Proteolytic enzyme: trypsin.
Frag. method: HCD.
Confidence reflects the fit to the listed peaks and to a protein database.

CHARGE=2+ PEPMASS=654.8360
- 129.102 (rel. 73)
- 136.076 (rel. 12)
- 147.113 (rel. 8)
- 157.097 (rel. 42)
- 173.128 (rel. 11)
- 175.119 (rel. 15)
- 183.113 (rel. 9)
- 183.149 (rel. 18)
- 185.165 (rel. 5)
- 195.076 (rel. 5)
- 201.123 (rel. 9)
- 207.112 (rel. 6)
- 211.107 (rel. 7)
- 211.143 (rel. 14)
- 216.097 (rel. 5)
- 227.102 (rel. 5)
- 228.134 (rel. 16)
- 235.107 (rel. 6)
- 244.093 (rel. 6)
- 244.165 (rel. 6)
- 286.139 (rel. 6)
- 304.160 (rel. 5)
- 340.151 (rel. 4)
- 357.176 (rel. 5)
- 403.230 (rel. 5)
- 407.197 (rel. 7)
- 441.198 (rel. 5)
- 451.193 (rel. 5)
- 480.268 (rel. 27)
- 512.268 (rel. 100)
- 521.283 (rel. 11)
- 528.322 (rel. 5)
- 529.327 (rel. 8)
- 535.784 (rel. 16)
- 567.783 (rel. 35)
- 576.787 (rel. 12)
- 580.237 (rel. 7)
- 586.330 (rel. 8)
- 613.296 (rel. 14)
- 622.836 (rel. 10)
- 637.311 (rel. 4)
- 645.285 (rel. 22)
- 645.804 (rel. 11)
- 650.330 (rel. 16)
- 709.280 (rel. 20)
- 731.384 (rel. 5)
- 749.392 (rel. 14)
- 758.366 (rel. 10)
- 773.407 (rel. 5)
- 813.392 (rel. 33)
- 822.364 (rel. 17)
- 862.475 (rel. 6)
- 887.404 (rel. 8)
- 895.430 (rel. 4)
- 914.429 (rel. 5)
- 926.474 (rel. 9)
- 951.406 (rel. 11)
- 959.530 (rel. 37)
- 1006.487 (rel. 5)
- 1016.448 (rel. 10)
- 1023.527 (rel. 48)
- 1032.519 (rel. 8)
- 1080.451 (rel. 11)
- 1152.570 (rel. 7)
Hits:
* GVEPLYEAM[Oxidation]RK, 99%
Chemical formula: C57H93N15O18S
Theoretical neutral mass: 1307.6544 Da
Mass error: +2.3 ppm
Explained intensity: 62%
Bond coverage: 7 of 10
Precursor neutral mass: 1307.657 Da
Order not fixed by the main ion series: G1-V2, A8-R10
Identified fragments:
- 129.102 (rel. 73) (a2)
- 136.076 (rel. 12) (Imm-Y)
- 147.113 (rel. 8) (y1)
- 157.097 (rel. 42) (b2)
- 173.128 (rel. 11) (unassigned)
- 175.119 (rel. 15) (unassigned)
- 183.113 (rel. 9) (unassigned)
- 183.149 (rel. 18) (internal PL-CO)
- 185.165 (rel. 5) (unassigned)
- 195.076 (rel. 5) (unassigned)
- 201.123 (rel. 9) (unassigned)
- 207.112 (rel. 6) (unassigned)
- 211.107 (rel. 7) (unassigned)
- 211.143 (rel. 14) (internal PL)
- 216.097 (rel. 5) (unassigned)
- 227.102 (rel. 5) (internal EP)
- 228.134 (rel. 16) (unassigned)
- 235.107 (rel. 6) (unassigned)
- 244.093 (rel. 6) (unassigned)
- 244.165 (rel. 6) (unassigned)
- 286.139 (rel. 6) (b3)
- 304.160 (rel. 5) (unassigned)
- 340.151 (rel. 4) (unassigned)
- 357.176 (rel. 5) (unassigned)
- 403.230 (rel. 5) (unassigned)
- 407.197 (rel. 7) (y6²⁺)
- 441.198 (rel. 5) (unassigned)
- 451.193 (rel. 5) (unassigned)
- 480.268 (rel. 27) (y8-CH4SO²⁺)
- 512.268 (rel. 100) (y8²⁺)
- 521.283 (rel. 11) (y4)
- 528.322 (rel. 5) (unassigned)
- 529.327 (rel. 8) (unassigned)
- 535.784 (rel. 16) (unassigned)
- 567.783 (rel. 35) (y9-H2O²⁺)
- 576.787 (rel. 12) (y9²⁺)
- 580.237 (rel. 7) (unassigned)
- 586.330 (rel. 8) (y5-CH4SO)
- 613.296 (rel. 14) (unassigned)
- 622.836 (rel. 10) (parent-CH4SO²⁺)
- 637.311 (rel. 4) (unassigned)
- 645.285 (rel. 22) (unassigned)
- 645.804 (rel. 11) (unassigned)
- 650.330 (rel. 16) (y5)
- 709.280 (rel. 20) (unassigned)
- 731.384 (rel. 5) (unassigned)
- 749.392 (rel. 14) (y6-CH4SO)
- 758.366 (rel. 10) (unassigned)
- 773.407 (rel. 5) (unassigned)
- 813.392 (rel. 33) (y6)
- 822.364 (rel. 17) (unassigned)
- 862.475 (rel. 6) (y7-CH4SO)
- 887.404 (rel. 8) (unassigned)
- 895.430 (rel. 4) (unassigned)
- 914.429 (rel. 5) (unassigned)
- 926.474 (rel. 9) (y7)
- 951.406 (rel. 11) (unassigned)
- 959.530 (rel. 37) (y8-CH4SO)
- 1006.487 (rel. 5) (unassigned)
- 1016.448 (rel. 10) (unassigned)
- 1023.527 (rel. 48) (y8)
- 1032.519 (rel. 8) (unassigned)
- 1080.451 (rel. 11) (unassigned)
- 1152.570 (rel. 7) (y9)